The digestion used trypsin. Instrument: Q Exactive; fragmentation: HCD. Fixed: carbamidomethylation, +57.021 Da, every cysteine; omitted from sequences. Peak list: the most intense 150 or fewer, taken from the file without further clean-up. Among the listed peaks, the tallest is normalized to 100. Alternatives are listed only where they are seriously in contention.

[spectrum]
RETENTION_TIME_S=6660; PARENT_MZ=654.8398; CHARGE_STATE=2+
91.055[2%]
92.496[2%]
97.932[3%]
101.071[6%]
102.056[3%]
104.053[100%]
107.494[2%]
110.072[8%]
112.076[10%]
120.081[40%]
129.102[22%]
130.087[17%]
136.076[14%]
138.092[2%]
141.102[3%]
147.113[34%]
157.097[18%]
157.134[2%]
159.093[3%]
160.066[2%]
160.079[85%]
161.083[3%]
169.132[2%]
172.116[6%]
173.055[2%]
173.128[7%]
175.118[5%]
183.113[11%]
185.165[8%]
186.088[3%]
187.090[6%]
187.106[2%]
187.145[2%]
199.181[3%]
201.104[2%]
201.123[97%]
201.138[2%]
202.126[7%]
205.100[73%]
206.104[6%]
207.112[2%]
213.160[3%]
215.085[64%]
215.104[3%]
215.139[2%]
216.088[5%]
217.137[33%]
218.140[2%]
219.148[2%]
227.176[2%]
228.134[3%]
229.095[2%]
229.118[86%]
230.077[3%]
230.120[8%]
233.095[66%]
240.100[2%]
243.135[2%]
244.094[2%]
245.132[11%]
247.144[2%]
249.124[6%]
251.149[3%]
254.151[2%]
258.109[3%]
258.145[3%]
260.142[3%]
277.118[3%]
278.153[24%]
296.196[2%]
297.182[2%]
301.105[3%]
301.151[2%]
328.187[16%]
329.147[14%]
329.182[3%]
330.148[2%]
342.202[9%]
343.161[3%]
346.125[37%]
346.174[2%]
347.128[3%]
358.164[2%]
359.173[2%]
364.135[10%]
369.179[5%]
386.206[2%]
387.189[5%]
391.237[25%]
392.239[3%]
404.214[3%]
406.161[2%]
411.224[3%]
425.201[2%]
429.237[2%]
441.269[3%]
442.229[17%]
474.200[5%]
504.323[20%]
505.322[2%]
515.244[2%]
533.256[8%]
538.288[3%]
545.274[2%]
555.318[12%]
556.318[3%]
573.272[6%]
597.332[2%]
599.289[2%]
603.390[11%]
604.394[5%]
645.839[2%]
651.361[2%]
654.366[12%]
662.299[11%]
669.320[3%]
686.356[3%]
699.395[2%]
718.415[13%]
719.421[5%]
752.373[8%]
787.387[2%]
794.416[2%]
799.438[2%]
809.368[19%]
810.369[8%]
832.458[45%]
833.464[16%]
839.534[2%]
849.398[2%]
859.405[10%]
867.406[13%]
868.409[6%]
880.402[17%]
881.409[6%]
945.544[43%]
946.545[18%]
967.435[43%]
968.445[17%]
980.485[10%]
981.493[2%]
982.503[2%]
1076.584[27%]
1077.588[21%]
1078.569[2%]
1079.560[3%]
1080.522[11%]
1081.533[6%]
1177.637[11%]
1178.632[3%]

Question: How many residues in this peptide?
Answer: It contains 11 residues.

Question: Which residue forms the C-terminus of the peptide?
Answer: That is lysine (K).

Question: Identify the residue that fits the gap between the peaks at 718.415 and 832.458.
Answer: The distance between the peaks is 114.043, which fits the residue mass of asparagine (N), 114.043.

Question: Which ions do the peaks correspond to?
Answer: 147.113 y1+ | 278.153 y2+ | 391.237 y3+ | 504.323 y4+ | 603.390 y5+ | 718.415 y6+ | 832.458 y7+ | 945.544 y8+ | 1076.584 y9+ | 1177.637 y10+ | 233.095 b2+ | 364.135 b3+ | 129.102 y1-H2O+ | 130.087 y1-NH3+ | 260.142 y2-H2O+ | 215.085 b2-H2O+ | 346.125 b3-H2O+ | 205.100 a2+ | 645.839 prec-H2O++ | 185.165 internal VL-CO | 187.106 internal DV-CO | 199.181 internal LL-CO | 213.160 internal VL | 215.104 internal DV | 217.137 internal ML-CO | 227.176 internal LL | 228.134 internal LN | 230.077 internal ND | 245.132 internal ML | 328.187 internal DVL | 329.147 internal NDV | 343.161 internal LND | 359.173 internal MLN | 441.269 internal DVLL | 442.229 internal LNDV | 474.200 internal MLND | 104.053 imm. M | 206.104 a2+ iso1 | 216.088 b2-H2O+ iso1 | 218.140 internal ML-CO iso1 | 330.148 internal NDV iso1 | 347.128 b3-H2O+ iso1 | 392.239 y3+ iso1 | 505.322 y4+ iso1 | 604.394 y5+ iso1 | 719.421 y6+ iso1 | 833.464 y7+ iso1 | 946.545 y8+ iso1 | 1077.588 y9+ iso1 | 1178.632 y10+ iso1

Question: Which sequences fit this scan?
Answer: MTMLNDVLLMK 99%

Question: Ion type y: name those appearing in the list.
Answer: y1, y2, y3, y4, y5, y6, y7, y8, y9 and y10.

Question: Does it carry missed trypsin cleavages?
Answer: No missed cleavages.